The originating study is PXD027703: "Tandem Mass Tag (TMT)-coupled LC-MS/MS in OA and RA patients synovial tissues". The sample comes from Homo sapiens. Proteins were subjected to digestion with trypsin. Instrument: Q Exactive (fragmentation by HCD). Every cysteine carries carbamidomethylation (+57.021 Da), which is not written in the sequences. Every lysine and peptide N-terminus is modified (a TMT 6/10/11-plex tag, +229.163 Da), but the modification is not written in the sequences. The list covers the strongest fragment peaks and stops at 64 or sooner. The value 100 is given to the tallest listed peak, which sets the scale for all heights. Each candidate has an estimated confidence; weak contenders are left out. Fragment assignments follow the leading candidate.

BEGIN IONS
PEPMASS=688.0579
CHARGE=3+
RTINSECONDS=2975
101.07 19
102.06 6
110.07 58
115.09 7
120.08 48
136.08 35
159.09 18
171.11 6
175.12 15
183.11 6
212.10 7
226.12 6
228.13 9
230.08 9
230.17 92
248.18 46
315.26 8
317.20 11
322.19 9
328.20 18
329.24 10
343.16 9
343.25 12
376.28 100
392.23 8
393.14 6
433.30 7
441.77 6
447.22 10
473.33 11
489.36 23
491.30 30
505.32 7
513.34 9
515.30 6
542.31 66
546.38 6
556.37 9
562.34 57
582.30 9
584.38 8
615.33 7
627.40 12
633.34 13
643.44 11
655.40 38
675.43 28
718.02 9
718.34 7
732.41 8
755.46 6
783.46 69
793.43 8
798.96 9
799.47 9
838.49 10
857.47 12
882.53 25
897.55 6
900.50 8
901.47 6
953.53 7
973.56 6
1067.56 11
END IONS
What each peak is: 376.28 y1, 491.30 y2, 562.34 y3, 675.43 y4, 838.49 y5, 1067.56 y7, 317.20 b1, 542.31 b4, 655.40 b5, 783.46 b6, 882.53 b7, 627.40 a5, 755.46 a6, 171.11 internal GL, 226.12 internal PAG, 228.13 internal QV, 230.08 internal ND, 343.16 internal LND, 393.14 internal NDY, 101.07 imm Q, 136.08 imm Y, 230.17 cleaved tag
Top candidate: SPAGLQVLNDYLADK - confident
Modifications: only the fixed ones; Molecular formula: C87[13C]8H154N20[15N]2O28; Monoisotopic mass: 2061.1512 Da; Precursor error: +0.3 ppm; Share of listed intensity explained: 56%; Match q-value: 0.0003; Taxon: Homo sapiens